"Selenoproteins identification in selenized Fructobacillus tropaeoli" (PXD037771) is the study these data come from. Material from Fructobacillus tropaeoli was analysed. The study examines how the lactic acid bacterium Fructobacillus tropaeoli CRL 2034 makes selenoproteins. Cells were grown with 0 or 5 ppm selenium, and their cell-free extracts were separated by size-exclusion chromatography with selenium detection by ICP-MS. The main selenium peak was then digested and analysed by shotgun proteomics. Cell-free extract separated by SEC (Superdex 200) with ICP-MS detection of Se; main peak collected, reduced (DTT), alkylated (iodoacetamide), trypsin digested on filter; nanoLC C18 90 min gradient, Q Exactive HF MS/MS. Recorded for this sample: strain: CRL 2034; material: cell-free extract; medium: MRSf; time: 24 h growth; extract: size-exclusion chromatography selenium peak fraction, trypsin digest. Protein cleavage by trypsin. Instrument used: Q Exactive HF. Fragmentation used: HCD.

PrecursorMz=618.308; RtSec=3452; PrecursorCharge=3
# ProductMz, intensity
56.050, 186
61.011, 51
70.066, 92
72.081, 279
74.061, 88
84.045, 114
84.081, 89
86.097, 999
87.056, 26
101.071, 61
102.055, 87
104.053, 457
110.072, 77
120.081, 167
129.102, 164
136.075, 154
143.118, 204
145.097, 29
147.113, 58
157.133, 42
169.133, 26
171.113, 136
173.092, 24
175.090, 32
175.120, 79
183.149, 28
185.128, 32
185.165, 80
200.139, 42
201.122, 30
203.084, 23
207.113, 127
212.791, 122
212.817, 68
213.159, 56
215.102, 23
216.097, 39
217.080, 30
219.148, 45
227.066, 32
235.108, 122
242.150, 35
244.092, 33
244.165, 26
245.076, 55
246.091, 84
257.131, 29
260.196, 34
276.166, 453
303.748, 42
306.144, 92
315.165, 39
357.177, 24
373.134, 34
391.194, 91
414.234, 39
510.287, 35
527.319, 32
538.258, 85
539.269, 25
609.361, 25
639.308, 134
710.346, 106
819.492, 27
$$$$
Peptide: AKDVIQDELMATFDTR
Probability correct: 0.99
Not ruled out: none in contention
PTMs: none
Elemental formula: C79H129N21O28S
Share of listed intensity explained: 65%
Bond coverage: 10 of 15
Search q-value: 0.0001
From protein: DNA-directed RNA polymerase subunit beta' (rpoC, A0A3F3H2A3)
Protein positions: 709-724
Organism: Fructobacillus tropaeoli
Neutral mass: 1851.902 Da
Residues the ladder does not order: A1-K2, Q6-M10
Fragment ions: imm(V) (72.08); imm(T) (74.06); imm(E-18) (84.05); imm(K-17) (84.08); imm(L/I) (86.10); imm(Q) (101.07); imm(E) (102.06); imm(M) (104.05); imm(F) (120.08); internal AT-28 (145.10); internal AT (173.09); internal MA-28 (175.09); y1 (175.12); internal VI-28 (185.17); b2 (200.14); internal MA (203.08); internal VI (213.16); internal DV (215.10); internal QD-28 (216.10); internal DT (217.08); internal DE-18 (227.07); internal IQ (242.15); internal QD (244.09); internal DE (245.08); y2 (276.17); b3 (315.17); internal IQD (357.18); internal QDE (373.13); y3 (391.19); b4 (414.23); b5-17 (510.29); b5 (527.32); y4 (538.26); y5 (639.31); y6 (710.35)